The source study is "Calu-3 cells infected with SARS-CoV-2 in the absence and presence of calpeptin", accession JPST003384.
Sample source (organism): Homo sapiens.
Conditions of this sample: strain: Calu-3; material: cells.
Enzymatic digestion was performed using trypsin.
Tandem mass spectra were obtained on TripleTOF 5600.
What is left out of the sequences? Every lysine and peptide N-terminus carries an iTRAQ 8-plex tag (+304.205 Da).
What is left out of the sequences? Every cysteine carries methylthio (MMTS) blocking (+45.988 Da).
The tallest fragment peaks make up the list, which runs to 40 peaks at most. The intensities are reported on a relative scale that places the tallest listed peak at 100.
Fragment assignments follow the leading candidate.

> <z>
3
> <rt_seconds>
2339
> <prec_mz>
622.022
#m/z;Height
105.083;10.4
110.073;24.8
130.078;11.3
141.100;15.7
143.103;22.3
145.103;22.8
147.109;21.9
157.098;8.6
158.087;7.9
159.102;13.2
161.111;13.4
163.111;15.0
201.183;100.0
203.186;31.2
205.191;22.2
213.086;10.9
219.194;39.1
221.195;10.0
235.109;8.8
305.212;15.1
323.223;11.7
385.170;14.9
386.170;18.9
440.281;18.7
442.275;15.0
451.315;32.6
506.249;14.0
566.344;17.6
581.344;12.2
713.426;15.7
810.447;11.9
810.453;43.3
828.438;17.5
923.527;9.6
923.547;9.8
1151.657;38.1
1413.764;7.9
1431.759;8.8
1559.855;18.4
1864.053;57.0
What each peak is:
451.315	y(1)
566.344	y(2)
713.426	y(3)
828.438	y(4)
442.275	b(1)
810.453	b(4)
923.527	b(5)
1151.657	b(7)
1413.764	b(9)
581.344	b(2)-NH3
1864.053	parent
110.073	imm H
305.212	cleaved tag
What it could be:
1) HRPDLIDFDK (secure)
Modifications: only the fixed ones
Molecular formula: C70[13C]14H134N22[15N]2O23
Monoisotopic mass: 1863.0464 Da
Intensity explained: 37%
Cleavages seen: 7 of 9
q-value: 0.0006
Order not shown by the fragments: R2-D4